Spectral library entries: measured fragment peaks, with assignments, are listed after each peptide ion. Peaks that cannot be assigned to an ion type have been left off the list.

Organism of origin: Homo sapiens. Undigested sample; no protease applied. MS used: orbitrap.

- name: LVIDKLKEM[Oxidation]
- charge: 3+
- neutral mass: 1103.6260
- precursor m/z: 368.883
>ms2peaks
[84.044,6] [E-H2O immonium],
[84.081,12] [K-NH3 immonium],
[86.097,100] [L/I immonium],
[185.165,37] [a2],
[201.124,4] [int. ID-CO],
[213.159,5] [b2],
[229.119,1] [int. ID],
[242.186,3] [int. KL],
[244.129,5] [int. DK],
[277.085,2] [y2-H2O],
[295.094,1] [y2],
[357.213,1] [int. IDK],
[397.258,2] [b7-NH3^2],
[423.190,8] [y3],
[446.744,4] [y7^2],
[470.299,1] [b8^2],
[536.274,11] [y4],
[600.375,1] [y5-CH4SO],
[664.368,6] [y5],
[715.399,5] [y6-CH4SO],
[761.384,2] [y6-H2O],
[779.395,18] [y6]
Confidence: 0.99

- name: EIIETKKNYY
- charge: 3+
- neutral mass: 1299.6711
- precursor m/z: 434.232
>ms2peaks
[102.055,11] [a1],
[136.076,100] [Y immonium],
[182.081,65] [y1],
[215.139,27] [a2],
[225.123,3] [b2-H2O],
[230.151,2] [int. TK],
[243.134,10] [b2],
[345.142,3] [y2],
[408.717,4] [y6^2],
[473.238,5] [y7^2],
[529.778,8] [y8^2],
[587.282,5] [y4],
[715.381,3] [y5],
[816.426,17] [y6],
[927.457,32] [y7-H2O],
[928.430,3] [y7-NH3],
[945.473,3] [y7],
[956.532,4] [b8]
Confidence: 0.99

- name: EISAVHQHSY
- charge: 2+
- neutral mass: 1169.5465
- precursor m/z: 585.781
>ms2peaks
[84.044,5] [E-H2O immonium],
[86.097,18] [L/I immonium],
[102.056,8] [a1],
[110.072,23] [H immonium],
[131.082,3] [int. SA-CO],
[136.076,12] [Y immonium],
[159.077,6] [int. SA],
[182.081,15] [y1],
[215.139,100] [a2],
[225.100,2] [int. HS],
[225.124,7] [b2-H2O],
[243.134,12] [b2],
[266.124,10] [int. HQ],
[269.113,14] [y2],
[312.156,13] [b3-H2O],
[383.193,12] [b7^2],
[388.163,9] [y3-H2O],
[395.203,5] [int. SAVH],
[406.169,14] [y3],
[464.716,3] [y8^2],
[516.221,6] [y4-H2O],
[517.207,6] [y4-NH3],
[534.228,3] [y4],
[653.279,4] [y5-H2O],
[671.292,27] [y5],
[747.365,9] [b7-H2O],
[765.380,2] [b7],
[770.353,7] [y6],
[841.388,2] [y7],
[910.419,6] [y8-H2O],
[928.427,34] [y8],
[971.470,5] [b9-H2O]
Confidence: 0.99

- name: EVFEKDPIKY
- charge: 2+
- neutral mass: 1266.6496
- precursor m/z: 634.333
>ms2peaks
[102.055,10] [a1],
[120.081,89] [F immonium],
[136.076,17] [Y immonium],
[182.082,13] [y1],
[185.093,12] [int. DP-CO],
[201.123,100] [a2],
[211.108,13] [b2-H2O],
[211.144,12] [int. PI],
[213.087,16] [int. DP],
[229.119,30] [b2],
[249.125,5] [int. FE-CO],
[277.119,12] [int. FE],
[293.150,11] [y2-NH3],
[310.177,71] [y2],
[326.170,5] [int. DPI],
[339.239,13] [int. PIK],
[358.177,8] [b3-H2O],
[376.187,4] [b3],
[454.264,13] [int. KDPI],
[520.240,16] [int. FEKD],
[520.312,35] [y4],
[730.350,54] [b6-H2O],
[748.355,36] [b6],
[763.436,17] [y6],
[892.475,15] [y7],
[940.480,16] [b8-H2O],
[958.491,16] [b8],
[1039.548,39] [y8]
Confidence: 0.99